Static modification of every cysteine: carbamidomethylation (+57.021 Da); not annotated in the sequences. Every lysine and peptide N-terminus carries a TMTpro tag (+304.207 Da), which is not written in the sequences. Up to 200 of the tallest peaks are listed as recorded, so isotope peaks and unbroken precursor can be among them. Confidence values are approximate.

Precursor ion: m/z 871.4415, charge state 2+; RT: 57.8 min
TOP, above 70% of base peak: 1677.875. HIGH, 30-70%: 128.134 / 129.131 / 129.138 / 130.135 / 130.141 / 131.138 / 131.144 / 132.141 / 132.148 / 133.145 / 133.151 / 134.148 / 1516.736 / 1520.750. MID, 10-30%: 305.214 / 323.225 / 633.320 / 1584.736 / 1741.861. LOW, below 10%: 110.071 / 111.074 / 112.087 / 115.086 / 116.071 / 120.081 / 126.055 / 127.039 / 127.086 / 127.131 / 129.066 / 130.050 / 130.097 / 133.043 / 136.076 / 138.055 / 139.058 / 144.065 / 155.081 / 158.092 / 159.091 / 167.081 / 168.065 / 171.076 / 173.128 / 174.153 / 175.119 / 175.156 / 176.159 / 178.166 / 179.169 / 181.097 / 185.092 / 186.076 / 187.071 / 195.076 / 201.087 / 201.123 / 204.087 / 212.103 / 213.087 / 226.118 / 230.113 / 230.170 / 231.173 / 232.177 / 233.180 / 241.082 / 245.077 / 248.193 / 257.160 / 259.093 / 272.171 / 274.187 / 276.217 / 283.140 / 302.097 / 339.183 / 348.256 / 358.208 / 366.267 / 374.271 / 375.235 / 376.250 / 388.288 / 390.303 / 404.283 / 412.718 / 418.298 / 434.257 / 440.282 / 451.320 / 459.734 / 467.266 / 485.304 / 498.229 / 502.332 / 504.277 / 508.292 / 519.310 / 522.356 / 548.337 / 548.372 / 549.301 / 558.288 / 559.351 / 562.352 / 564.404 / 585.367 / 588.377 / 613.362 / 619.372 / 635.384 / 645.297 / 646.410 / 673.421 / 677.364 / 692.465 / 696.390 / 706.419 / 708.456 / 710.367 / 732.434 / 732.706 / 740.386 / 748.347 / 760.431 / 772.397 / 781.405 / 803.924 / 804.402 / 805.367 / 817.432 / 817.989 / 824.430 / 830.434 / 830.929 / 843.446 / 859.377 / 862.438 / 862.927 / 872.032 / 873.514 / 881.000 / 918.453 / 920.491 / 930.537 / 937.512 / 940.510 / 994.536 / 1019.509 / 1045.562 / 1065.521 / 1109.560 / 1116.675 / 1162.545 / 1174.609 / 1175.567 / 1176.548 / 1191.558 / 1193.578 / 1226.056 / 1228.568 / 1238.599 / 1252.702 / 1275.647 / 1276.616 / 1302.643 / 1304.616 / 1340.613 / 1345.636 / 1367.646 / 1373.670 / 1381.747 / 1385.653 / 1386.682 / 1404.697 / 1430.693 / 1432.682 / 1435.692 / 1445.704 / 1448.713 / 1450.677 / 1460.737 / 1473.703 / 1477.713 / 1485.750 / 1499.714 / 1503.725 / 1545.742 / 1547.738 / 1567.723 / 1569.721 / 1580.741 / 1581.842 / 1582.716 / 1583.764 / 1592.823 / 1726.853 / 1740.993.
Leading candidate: PM[+15.9949]QFLGDEETVR
Confidence: fairly high
Next best: P[+15.9949]MQFLGDEETVR, very low
The site of the modification is ambiguous.
Modified residues: oxidation on M2; Calculated mass: 1740.8677 Da; Precursor error: +0.4 ppm; Backbone bonds with an ion: 11 of 11; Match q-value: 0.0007
Labelled peaks, assuming the first:
ion	m/z
R-NH3 immonium	112.087
F immonium	120.081
tag reporter	127.131
tag reporter	128.134
tag reporter	129.131
tag reporter	129.138
tag reporter	130.135
tag reporter	130.141
tag reporter	131.138
tag reporter	131.144
tag reporter	132.141
tag reporter	132.148
tag reporter	133.145
tag reporter	133.151
tag reporter	134.148
y1-NH3	158.092
y1	175.119
y2-NH3	257.160
y2	274.187
tag ion	305.214
y3-NH3	358.208
a1	374.271
y3	375.235
y8^2+	459.734
b2-CH4SO	485.304
y4	504.277
b2	549.301
b3-CH4SO	613.362
y5	633.320
b3	677.364
y6	748.347
b4-CH4SO	760.431
y7	805.367
b4	824.430
parent-H2O^2+	862.438
parent-NH3^2+	862.927
b5-CH4SO	873.514
y8	918.453
b5-NH3	920.491
b6-CH4SO	930.537
b5	937.512
b6	994.536
b7-CH4SO	1045.562
y9	1065.521
b7	1109.560
b8-CH4SO	1174.609
y10-H2O	1175.567
y10-NH3	1176.548
y10	1193.578
b8	1238.599
y11-CH4SO	1276.616
y11	1340.613
b9	1367.646
b10-CH4SO	1404.697
b10-H2O	1450.677

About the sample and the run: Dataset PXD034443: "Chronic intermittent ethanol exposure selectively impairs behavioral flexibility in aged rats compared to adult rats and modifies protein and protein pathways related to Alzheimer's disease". The analysed material came from Rattus norvegicus. Enzymatic digestion was performed using trypsin. Instrument used: Q Exactive HF.